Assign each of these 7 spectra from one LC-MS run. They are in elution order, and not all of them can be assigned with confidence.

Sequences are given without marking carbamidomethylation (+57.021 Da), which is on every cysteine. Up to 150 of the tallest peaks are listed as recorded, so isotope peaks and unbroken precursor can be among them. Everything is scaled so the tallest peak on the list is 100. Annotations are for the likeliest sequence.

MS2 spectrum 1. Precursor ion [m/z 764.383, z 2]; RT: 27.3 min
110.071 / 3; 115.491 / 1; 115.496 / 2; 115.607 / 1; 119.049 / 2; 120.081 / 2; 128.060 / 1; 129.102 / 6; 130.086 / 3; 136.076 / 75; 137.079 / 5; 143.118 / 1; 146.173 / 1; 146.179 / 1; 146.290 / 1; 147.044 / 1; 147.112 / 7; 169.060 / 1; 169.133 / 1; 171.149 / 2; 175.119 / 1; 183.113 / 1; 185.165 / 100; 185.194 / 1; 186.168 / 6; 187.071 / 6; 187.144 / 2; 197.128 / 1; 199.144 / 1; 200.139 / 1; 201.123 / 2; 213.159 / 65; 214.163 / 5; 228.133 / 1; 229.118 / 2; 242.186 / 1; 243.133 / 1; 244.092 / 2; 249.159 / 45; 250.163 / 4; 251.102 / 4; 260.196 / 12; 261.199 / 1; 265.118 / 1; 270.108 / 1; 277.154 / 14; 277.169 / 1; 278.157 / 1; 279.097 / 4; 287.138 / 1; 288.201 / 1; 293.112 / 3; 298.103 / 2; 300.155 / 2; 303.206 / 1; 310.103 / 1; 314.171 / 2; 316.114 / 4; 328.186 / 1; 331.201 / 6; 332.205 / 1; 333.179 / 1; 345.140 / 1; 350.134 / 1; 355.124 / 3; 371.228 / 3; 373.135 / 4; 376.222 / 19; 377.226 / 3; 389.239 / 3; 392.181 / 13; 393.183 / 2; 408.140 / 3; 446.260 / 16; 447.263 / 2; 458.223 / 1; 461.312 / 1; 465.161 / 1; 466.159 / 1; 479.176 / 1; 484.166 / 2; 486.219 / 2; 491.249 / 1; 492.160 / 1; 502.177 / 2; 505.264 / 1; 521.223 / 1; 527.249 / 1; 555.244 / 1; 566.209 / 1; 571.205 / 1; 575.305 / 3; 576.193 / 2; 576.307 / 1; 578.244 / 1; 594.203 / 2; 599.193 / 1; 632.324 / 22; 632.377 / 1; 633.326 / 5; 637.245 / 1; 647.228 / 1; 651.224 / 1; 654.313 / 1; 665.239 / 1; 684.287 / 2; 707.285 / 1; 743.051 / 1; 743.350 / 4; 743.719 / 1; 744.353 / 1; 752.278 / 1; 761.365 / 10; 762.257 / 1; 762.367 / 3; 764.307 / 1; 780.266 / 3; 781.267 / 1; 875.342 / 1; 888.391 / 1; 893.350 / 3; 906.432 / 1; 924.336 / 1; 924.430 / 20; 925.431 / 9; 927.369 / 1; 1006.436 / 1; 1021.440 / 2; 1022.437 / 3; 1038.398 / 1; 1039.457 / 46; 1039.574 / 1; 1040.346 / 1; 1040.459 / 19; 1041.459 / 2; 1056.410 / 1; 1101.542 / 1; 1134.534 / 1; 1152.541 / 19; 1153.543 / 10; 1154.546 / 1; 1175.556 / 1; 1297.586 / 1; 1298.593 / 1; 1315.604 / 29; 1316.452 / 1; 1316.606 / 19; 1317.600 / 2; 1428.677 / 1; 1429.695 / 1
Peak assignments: none made
Peptide matches: no confident match

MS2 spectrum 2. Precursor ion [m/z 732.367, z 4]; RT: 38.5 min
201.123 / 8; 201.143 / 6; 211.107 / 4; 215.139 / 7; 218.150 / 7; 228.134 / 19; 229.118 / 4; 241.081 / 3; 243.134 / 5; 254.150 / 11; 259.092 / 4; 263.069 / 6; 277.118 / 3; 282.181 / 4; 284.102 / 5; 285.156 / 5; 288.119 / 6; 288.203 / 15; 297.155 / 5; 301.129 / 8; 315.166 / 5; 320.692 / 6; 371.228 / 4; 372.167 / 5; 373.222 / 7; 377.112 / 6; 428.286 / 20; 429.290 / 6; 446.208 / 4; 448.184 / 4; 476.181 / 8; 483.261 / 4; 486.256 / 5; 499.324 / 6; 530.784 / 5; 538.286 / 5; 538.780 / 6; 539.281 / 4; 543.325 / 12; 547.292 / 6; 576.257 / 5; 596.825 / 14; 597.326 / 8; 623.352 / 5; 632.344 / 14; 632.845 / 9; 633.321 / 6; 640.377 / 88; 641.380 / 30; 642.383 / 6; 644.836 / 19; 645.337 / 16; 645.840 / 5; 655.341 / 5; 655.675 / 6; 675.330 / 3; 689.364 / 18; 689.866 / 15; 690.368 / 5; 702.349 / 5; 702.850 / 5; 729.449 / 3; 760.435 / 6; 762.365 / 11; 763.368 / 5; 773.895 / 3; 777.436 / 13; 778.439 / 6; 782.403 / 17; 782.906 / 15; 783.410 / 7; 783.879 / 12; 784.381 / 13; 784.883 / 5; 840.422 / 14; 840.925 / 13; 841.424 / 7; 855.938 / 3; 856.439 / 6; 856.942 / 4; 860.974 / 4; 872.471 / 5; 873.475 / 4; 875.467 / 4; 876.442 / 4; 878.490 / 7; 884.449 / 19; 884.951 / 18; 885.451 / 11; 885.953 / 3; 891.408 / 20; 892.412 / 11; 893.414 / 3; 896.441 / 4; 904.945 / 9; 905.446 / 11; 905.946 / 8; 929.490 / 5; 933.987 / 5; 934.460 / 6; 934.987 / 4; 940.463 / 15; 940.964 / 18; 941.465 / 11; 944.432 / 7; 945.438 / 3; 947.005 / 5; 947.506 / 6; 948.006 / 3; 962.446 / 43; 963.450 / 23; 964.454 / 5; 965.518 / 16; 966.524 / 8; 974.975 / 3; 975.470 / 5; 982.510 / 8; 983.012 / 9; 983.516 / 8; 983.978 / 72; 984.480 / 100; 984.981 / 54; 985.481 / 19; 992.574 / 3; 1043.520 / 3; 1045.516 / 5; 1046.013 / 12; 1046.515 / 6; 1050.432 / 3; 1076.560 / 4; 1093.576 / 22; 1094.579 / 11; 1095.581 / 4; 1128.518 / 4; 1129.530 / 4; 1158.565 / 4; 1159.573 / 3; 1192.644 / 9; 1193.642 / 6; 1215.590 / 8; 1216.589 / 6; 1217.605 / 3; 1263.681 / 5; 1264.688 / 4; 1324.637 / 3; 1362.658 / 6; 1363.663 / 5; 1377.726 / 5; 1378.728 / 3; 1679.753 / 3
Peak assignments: 288.203 = y_2 | 530.784 = y_8²⁺ | 644.836 = y_10²⁺ | 702.349 = y_11²⁺ | 783.879 = y_12²⁺ | 840.422 = y_13²⁺ | 904.945 = y_14²⁺ | 940.463 = y_15²⁺ | 983.978 = y_16²⁺ | 288.119 = b_3 | 929.490 = y_7-NH3 | 1043.520 = y_8-NH3 | 974.975 = y_16-H2O²⁺ | 975.470 = y_16-NH3²⁺ | 645.337 = y_10²⁺ iso1 | 645.840 = y_10²⁺ iso2 | 702.850 = y_11²⁺ iso1 | 784.381 = y_12²⁺ iso1 | 784.883 = y_12²⁺ iso2 | 840.925 = y_13²⁺ iso1 | 841.424 = y_13²⁺ iso2 | 905.446 = y_14²⁺ iso1 | 905.946 = y_14²⁺ iso2 | 940.964 = y_15²⁺ iso1 | 941.465 = y_15²⁺ iso2 | 984.480 = y_16²⁺ iso1 | 984.981 = y_16²⁺ iso2 | 985.481 = y_16²⁺ iso3
Peptide matches: {"AESLGFKNISAELYDVQ(+0.98)NPFREELR": "85%"}
Calculated monoisotopic mass: 2925.4509 Da | Intensity explained: 32% | Stretches of unproven order: A1-S3, L4-I9, V16-Q17, N18-E23, L24-R25

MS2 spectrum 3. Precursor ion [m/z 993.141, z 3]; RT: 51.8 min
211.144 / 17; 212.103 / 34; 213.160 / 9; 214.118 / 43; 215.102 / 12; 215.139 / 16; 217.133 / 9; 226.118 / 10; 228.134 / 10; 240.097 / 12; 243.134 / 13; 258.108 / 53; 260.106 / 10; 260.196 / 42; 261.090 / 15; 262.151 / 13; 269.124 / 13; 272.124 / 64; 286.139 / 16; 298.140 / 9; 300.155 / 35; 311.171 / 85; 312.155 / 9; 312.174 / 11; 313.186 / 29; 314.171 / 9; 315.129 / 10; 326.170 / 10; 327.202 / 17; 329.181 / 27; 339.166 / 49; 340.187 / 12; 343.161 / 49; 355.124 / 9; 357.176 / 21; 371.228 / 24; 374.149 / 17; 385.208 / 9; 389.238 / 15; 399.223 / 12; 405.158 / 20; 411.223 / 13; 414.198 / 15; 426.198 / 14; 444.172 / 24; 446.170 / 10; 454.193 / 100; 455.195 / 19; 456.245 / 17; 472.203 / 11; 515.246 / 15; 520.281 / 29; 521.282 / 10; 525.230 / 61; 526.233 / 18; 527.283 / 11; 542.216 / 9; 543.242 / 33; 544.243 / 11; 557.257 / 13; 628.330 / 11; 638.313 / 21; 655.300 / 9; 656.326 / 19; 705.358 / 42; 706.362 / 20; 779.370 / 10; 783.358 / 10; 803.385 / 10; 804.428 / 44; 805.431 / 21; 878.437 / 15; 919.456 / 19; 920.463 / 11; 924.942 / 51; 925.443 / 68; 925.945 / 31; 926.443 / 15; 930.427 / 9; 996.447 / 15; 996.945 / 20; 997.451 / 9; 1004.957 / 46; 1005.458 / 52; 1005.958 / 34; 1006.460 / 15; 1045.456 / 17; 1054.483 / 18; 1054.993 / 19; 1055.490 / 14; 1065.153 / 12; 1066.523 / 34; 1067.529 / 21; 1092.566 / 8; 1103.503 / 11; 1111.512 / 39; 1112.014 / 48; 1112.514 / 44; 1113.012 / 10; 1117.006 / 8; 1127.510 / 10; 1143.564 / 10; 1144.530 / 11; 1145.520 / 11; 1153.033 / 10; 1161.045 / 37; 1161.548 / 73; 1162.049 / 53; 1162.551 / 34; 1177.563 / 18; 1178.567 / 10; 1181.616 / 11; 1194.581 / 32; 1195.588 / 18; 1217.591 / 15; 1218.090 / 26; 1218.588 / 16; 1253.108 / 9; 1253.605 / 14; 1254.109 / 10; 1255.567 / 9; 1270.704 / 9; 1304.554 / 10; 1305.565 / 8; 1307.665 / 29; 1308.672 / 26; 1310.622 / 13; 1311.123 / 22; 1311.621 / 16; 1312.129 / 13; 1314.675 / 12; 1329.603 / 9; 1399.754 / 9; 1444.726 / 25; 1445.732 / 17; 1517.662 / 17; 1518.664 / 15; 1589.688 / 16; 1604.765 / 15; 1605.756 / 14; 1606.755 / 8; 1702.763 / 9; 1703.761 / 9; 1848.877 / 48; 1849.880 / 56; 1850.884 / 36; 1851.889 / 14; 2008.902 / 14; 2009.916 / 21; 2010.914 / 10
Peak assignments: 260.196 = y_2 | 389.238 = y_3 | 520.281 = y_4 | 705.358 = y_6 | 804.428 = y_7 | 919.456 = y_8 | 1066.523 = y_9 | 1194.581 = y_10 | 1307.665 = y_11 | 1444.726 = y_12 | 1604.765 = y_13 | 1848.877 = y_15 | 924.942 = y_15²⁺ | 2008.902 = y_16 | 1004.957 = y_16²⁺ | 1054.483 = y_17²⁺ | 1111.512 = y_18²⁺ | 1161.045 = y_19²⁺ | 1217.591 = y_20²⁺ | 1253.108 = y_21²⁺ | 1310.622 = y_22²⁺ | 258.108 = b_3 | 357.176 = b_4 | 472.203 = b_5 | 543.242 = b_6 | 656.326 = b_7 | 371.228 = y_3-H2O | 1177.563 = y_10-NH3 | 996.447 = y_16-NH3²⁺ | 240.097 = b_3-H2O | 339.166 = b_4-H2O | 454.193 = b_5-H2O | 525.230 = b_6-H2O | 638.313 = b_7-H2O | 329.181 = a_4 | 515.246 = a_6 | 628.330 = a_7 | 213.160 = int. IV | 214.118 = int. VN | 215.102 = int. VD | 215.139 = int. EI-CO | 228.134 = int. AGV | 243.134 = int. EI | 260.106 = int. VC | 261.090 = int. ME | 272.124 = int. GVD | 286.139 = int. VDA | 300.155 = int. DAI | 313.186 = int. VNV | 327.202 = int. IVN | 343.161 = int. AGVD | 374.149 = int. NVC | 399.223 = int. VDAI | 405.158 = int. CPF | 446.170 = int. GQME | 542.216 = int. PFCH | 655.300 = int. PFCHL | 783.358 = int. PFCHLQ | 455.195 = b_5-H2O iso1 | 521.282 = y_4 iso1 | 526.233 = b_6-H2O iso1 | 544.243 = b_6 iso1 | 706.362 = y_6 iso1 | 805.431 = y_7 iso1 | 920.463 = y_8 iso1 | 925.443 = y_15²⁺ iso1 | 925.945 = y_15²⁺ iso2 | 926.443 = y_15²⁺ iso3 | 996.945 = y_16-NH3²⁺ iso1 | 997.451 = y_16-NH3²⁺ iso2 | 1005.458 = y_16²⁺ iso1 | 1005.958 = y_16²⁺ iso2 | 1006.460 = y_16²⁺ iso3 | 1054.993 = y_17²⁺ iso1 | 1055.490 = y_17²⁺ iso2 | 1067.529 = y_9 iso1 | 1112.014 = y_18²⁺ iso1 | 1112.514 = y_18²⁺ iso2 | 1113.012 = y_18²⁺ iso3 | 1161.548 = y_19²⁺ iso1 | 1162.049 = y_19²⁺ iso2 | 1162.551 = y_19²⁺ iso3 | 1178.567 = y_10-NH3 iso1 | 1195.588 = y_10 iso1 | 1218.090 = y_20²⁺ iso1 | 1218.588 = y_20²⁺ iso2 | 1253.605 = y_21²⁺ iso1 | 1254.109 = y_21²⁺ iso2 | 1308.672 = y_11 iso1 | 1311.123 = y_22²⁺ iso1 | 1311.621 = y_22²⁺ iso2 | 1312.129 = y_22²⁺ iso3 | 1445.732 = y_12 iso1 | 1605.756 = y_13 iso1 | 1606.755 = y_13 iso2 | 1849.880 = y_15 iso1 | 1850.884 = y_15 iso2 | 1851.889 = y_15 iso3 | 2009.916 = y_16 iso1 | 2010.914 = y_16 iso2
Peptide matches: {"EAGVDAIVNVCPFCHLQFDVGQMEIK picked at isotope +1": "99%"}
Calculated monoisotopic mass: 2975.3980 Da | Intensity explained: 79% | Stretches of unproven order: E1-G3, P12-F13, G21-Q22, I25-K26

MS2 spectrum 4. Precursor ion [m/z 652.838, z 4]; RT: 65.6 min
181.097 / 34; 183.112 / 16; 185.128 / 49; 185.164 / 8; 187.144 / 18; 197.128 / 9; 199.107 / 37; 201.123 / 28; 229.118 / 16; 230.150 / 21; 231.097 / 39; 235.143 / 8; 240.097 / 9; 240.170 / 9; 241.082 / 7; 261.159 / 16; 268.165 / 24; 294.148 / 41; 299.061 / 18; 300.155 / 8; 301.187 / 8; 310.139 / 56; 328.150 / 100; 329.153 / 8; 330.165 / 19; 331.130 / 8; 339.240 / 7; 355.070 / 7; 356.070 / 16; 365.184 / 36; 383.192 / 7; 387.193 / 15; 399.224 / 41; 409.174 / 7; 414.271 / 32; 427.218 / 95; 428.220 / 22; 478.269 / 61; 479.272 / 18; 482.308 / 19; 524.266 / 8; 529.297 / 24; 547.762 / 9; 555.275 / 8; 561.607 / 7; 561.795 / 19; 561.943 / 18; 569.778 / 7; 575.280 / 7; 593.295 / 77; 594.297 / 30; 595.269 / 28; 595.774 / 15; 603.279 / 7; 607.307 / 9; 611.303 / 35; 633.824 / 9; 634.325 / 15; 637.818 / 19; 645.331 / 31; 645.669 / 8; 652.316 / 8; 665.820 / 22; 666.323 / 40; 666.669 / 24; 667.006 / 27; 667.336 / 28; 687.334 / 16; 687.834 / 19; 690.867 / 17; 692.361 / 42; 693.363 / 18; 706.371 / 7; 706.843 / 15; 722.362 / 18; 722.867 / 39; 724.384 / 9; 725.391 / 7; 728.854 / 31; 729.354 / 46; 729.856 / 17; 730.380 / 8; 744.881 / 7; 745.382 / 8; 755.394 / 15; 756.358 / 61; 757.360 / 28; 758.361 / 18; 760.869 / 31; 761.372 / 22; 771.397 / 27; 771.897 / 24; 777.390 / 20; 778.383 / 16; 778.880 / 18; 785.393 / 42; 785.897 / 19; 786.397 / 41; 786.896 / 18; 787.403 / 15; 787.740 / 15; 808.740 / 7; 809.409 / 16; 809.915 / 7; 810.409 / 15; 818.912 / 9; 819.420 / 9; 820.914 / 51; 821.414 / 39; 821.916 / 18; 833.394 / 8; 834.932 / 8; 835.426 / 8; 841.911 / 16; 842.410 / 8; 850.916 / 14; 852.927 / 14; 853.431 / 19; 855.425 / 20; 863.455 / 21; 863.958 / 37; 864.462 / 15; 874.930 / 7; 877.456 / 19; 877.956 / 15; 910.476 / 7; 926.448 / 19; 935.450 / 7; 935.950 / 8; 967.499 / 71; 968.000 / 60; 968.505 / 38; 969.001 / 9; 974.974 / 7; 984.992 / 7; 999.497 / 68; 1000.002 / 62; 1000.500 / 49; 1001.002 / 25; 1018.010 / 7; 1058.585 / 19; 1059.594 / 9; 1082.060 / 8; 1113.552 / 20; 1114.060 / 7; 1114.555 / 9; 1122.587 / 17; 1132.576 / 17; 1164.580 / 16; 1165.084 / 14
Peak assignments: none made
Peptide matches: unassigned

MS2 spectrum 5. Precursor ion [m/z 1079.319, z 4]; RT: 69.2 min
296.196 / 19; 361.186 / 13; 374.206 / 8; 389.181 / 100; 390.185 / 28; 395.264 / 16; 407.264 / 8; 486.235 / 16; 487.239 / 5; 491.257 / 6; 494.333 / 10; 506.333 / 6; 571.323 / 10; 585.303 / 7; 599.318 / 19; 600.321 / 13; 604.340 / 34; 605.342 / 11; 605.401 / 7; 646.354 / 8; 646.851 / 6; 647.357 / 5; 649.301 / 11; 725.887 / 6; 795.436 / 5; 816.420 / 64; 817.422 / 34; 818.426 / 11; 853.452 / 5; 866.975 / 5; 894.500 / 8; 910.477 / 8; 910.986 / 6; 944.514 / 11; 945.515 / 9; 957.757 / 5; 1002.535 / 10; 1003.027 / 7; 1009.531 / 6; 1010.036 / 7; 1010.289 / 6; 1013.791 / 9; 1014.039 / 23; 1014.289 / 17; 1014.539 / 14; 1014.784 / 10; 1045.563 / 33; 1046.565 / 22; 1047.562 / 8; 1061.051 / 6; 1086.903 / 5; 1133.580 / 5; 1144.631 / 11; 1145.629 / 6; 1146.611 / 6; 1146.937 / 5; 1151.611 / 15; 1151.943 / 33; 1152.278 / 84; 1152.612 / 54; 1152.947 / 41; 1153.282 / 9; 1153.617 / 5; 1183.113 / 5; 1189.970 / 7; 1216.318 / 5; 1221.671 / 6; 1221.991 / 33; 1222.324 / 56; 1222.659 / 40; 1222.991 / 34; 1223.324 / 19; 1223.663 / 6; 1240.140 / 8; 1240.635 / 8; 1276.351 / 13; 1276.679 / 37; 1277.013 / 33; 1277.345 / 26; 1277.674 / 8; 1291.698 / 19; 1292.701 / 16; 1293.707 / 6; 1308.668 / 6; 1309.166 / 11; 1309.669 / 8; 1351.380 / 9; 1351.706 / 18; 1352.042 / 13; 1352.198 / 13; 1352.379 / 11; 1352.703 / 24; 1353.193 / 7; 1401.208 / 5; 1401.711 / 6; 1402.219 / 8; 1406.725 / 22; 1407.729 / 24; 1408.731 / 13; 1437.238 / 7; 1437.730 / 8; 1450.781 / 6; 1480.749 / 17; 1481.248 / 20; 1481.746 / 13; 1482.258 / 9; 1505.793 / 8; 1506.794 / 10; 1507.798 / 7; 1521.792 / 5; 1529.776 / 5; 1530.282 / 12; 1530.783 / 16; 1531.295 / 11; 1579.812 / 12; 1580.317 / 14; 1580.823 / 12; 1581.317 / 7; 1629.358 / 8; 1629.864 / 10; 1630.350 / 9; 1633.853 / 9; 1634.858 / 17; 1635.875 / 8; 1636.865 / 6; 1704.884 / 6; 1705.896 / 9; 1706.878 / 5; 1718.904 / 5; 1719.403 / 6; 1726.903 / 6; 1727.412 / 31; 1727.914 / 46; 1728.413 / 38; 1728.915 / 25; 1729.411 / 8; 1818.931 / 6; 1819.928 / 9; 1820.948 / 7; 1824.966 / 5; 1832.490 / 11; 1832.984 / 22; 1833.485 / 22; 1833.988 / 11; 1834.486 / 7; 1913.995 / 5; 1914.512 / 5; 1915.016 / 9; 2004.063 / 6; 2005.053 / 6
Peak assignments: 491.257 = y_4 | 604.340 = y_5 | 816.420 = y_7 | 944.514 = y_8 | 1045.563 = y_9 | 1144.631 = y_10 | 1291.698 = y_11 | 646.354 = y_11²⁺ | 1406.725 = y_12 | 1505.793 = y_13 | 1633.853 = y_15 | 1704.884 = y_16 | 1819.928 = y_17 | 910.477 = y_17²⁺ | 1002.535 = y_19²⁺ | 1133.580 = y_21²⁺ | 1183.113 = y_22²⁺ | 1240.140 = y_23²⁺ | 1308.668 = y_24²⁺ | 1437.238 = y_27²⁺ | 1480.749 = y_28²⁺ | 1530.282 = y_29²⁺ | 1579.812 = y_30²⁺ | 1629.358 = y_31²⁺ | 1727.412 = y_33²⁺ | 1832.490 = y_35²⁺ | 1221.991 = y_35³⁺ | 1913.995 = y_36²⁺ | 1276.351 = y_36³⁺ | 1351.380 = y_38³⁺ | 1013.791 = y_38⁴⁺ | 486.235 = b_4 | 649.301 = b_5 | 1521.792 = y_29-NH3²⁺ | 1718.904 = y_33-NH3²⁺ | 585.303 = b_5-CH4SO | 795.436 = b_7-CH4SO | 296.196 = int. PVV | 361.186 = int. NVF | 374.206 = int. YPI | 389.181 = int. PQY | 395.264 = int. PVVV | 407.264 = int. PIPV | 494.333 = int. PVVVV | 506.333 = int. PIPVV | 599.318 = int. PQYPI | 605.401 = int. PIPVVV | 390.185 = int. PQY iso1 | 487.239 = b_4 iso1 | 600.321 = int. PQYPI iso1 | 605.342 = y_5 iso1 | 646.851 = y_11²⁺ iso1 | 647.357 = y_11²⁺ iso2 | 817.422 = y_7 iso1 | 818.426 = y_7 iso2 | 910.986 = y_17²⁺ iso1 | 945.515 = y_8 iso1 | 1014.039 = y_38⁴⁺ iso1 | 1014.289 = y_38⁴⁺ iso2 | 1014.539 = y_38⁴⁺ iso3 | 1046.565 = y_9 iso1 | 1047.562 = y_9 iso2 | 1145.629 = y_10 iso1 | 1222.324 = y_35³⁺ iso1 | 1222.659 = y_35³⁺ iso2 | 1222.991 = y_35³⁺ iso3 | 1240.635 = y_23²⁺ iso1 | 1276.679 = y_36³⁺ iso1 | 1277.013 = y_36³⁺ iso2 | 1277.345 = y_36³⁺ iso3 | 1292.701 = y_11 iso1 | 1293.707 = y_11 iso2 | 1309.166 = y_24²⁺ iso1 | 1309.669 = y_24²⁺ iso2 | 1351.706 = y_38³⁺ iso1 | 1352.042 = y_38³⁺ iso2 | 1352.379 = y_38³⁺ iso3 | 1407.729 = y_12 iso1 | 1408.731 = y_12 iso2 | 1437.730 = y_27²⁺ iso1 | 1481.248 = y_28²⁺ iso1 | 1481.746 = y_28²⁺ iso2 | 1482.258 = y_28²⁺ iso3 | 1506.794 = y_13 iso1 | 1507.798 = y_13 iso2 | 1530.783 = y_29²⁺ iso1 | 1531.295 = y_29²⁺ iso2 | 1580.317 = y_30²⁺ iso1 | 1580.823 = y_30²⁺ iso2 | 1581.317 = y_30²⁺ iso3 | 1629.864 = y_31²⁺ iso1 | 1634.858 = y_15 iso1 | 1635.875 = y_15 iso2 | 1636.865 = y_15 iso3 | 1705.896 = y_16 iso1 | 1719.403 = y_33-NH3²⁺ iso1 | 1727.914 = y_33²⁺ iso1 | 1728.413 = y_33²⁺ iso2 | 1728.915 = y_33²⁺ iso3 | 1832.984 = y_35²⁺ iso1 | 1833.485 = y_35²⁺ iso2 | 1833.988 = y_35²⁺ iso3 | 1914.512 = y_36²⁺ iso1 | 1915.016 = y_36²⁺ iso2
Peptide matches: {"LM(+15.99)PQYPIPVVVVSAVSHNVFDALN(+0.98)AGAVDFVTKPDLSTQR picked at isotope +2": "80%", "LM(+15.99)PQYPIPVVVVSAVSHN(+0.98)VFDALNAGAVDFVTKPDLSTQR picked at isotope +2": "10%"}

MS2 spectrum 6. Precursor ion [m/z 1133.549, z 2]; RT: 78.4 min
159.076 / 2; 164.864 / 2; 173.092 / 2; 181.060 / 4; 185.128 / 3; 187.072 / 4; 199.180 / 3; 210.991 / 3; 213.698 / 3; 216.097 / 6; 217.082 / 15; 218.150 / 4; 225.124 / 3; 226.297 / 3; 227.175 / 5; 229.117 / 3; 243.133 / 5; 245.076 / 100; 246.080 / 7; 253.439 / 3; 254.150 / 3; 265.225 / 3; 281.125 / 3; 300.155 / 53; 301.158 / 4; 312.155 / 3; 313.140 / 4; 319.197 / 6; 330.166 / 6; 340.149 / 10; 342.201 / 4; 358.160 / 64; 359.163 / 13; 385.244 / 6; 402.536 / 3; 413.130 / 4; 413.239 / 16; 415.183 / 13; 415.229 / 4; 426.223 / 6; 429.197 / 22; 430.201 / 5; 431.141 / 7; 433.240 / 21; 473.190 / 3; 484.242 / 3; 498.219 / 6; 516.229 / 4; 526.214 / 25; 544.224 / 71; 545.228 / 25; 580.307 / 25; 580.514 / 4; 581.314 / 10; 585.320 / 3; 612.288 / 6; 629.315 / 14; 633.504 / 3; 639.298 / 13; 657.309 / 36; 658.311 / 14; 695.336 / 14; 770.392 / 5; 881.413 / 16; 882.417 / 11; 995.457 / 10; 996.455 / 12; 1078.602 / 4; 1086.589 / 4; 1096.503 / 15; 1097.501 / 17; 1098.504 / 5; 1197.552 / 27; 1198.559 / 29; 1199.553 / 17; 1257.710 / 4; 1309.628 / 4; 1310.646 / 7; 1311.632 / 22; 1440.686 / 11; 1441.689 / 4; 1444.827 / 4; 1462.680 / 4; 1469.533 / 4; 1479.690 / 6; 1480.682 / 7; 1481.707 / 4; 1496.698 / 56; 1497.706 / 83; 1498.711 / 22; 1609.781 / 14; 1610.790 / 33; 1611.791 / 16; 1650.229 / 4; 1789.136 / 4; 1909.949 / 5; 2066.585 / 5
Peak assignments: 218.150 = y_2 | 319.197 = y_3 | 433.240 = y_4 | 580.307 = y_5 | 695.336 = y_6 | 881.413 = y_7 | 995.457 = y_8 | 1096.503 = y_9 | 1197.552 = y_10 | 1310.646 = y_11 | 1496.698 = y_13 | 1609.781 = y_14 | 245.076 = b_2 | 358.160 = b_3 | 429.197 = b_4 | 544.224 = b_5 | 657.309 = b_6 | 770.392 = b_7 | 415.229 = y_4-H2O | 340.149 = b_3-H2O | 526.214 = b_5-H2O | 639.298 = b_6-H2O | 217.082 = a_2 | 330.166 = a_3 | 516.229 = a_5 | 629.315 = a_6 | 159.076 = int. AD-CO | 173.092 = int. TA | 185.128 = int. IA | 187.072 = int. AD | 199.180 = int. II-CO | 216.097 = int. TN | 225.124 = int. EI-H2O | 227.175 = int. II | 229.117 = int. DI | 243.133 = int. EI | 300.155 = int. IAD | 342.201 = int. DII | 413.239 = int. IADI | 246.080 = b_2 iso1 | 301.158 = int. IAD iso1 | 359.163 = b_3 iso1 | 430.201 = b_4 iso1 | 545.228 = b_5 iso1 | 581.314 = y_5 iso1 | 658.311 = b_6 iso1 | 882.417 = y_7 iso1 | 996.455 = y_8 iso1 | 1097.501 = y_9 iso1 | 1098.504 = y_9 iso2 | 1198.559 = y_10 iso1 | 1199.553 = y_10 iso2 | 1497.706 = y_13 iso1 | 1498.711 = y_13 iso2
Peptide matches: {"DEIADIIGQ(+0.98)ITTNWDFNTAK": "95%"}
Calculated monoisotopic mass: 2265.0801 Da | Intensity explained: 80% | Stretches of unproven order: D1-E2, G8-Q9, A19-K20

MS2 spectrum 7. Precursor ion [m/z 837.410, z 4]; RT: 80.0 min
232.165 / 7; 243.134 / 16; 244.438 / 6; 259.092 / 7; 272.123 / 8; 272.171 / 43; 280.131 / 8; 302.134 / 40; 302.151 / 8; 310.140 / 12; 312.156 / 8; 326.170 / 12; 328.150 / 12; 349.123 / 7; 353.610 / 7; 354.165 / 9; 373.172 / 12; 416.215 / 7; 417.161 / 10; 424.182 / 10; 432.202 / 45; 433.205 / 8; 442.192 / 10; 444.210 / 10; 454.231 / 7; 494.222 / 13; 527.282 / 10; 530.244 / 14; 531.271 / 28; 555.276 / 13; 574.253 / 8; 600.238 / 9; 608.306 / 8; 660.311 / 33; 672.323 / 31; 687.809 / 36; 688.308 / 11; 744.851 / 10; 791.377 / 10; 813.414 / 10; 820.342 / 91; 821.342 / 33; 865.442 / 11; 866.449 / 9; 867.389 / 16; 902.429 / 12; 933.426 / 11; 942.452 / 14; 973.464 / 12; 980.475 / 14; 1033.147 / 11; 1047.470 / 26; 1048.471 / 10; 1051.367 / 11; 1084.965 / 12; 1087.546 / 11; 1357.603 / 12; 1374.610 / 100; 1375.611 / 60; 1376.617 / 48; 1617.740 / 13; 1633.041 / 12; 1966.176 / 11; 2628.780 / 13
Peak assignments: 272.171 = y_2 | 432.202 = y_3 | 531.271 = y_4 | 660.311 = y_5 | 820.342 = y_6 | 933.426 = y_7 | 1047.470 = y_8 | 1374.610 = y_11 | 687.809 = y_11²⁺ | 302.134 = b_3 | 373.172 = b_4 | 444.210 = b_5 | 672.323 = b_7 | 902.429 = b_9 | 973.464 = b_10 | 416.215 = a_5 | 243.134 = int. EI | 259.092 = int. EE | 272.123 = int. AAE | 302.151 = int. VMA | 310.140 = int. PET-H2O | 328.150 = int. PET | 417.161 = int. TGEE | 442.192 = int. PETN | 555.276 = int. PETNL | 433.205 = y_3 iso1 | 688.308 = y_11²⁺ iso1 | 821.342 = y_6 iso1 | 1048.471 = y_8 iso1 | 1375.611 = y_11 iso1 | 1376.617 = y_11 iso2
Peptide matches: {"SDVAAEVVMALLTGEEIELPETNLCEVCPR picked at isotope +2": "90%"}
Calculated monoisotopic mass: 3343.5986 Da | Intensity explained: 70% | Stretches of unproven order: S1-V3, E6-V7, V8-M9, L11-L19, P20-T22, P29-R30

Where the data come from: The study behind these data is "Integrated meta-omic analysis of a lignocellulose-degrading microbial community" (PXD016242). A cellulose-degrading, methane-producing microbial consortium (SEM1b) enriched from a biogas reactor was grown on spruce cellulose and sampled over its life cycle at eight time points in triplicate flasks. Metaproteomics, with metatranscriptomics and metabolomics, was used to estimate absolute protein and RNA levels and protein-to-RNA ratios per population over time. Sample details: organism: SEM1b microbial consortium (Ruminiclostridium thermocellum, Coprothermobacter proteolyticus, Methanothermobacter thermautotrophicus and others); material: cells from culture; medium: spruce cellulose medium; time: 13 h. The proteins underwent trypsin digestion. Acquisition: HCD on Q Exactive.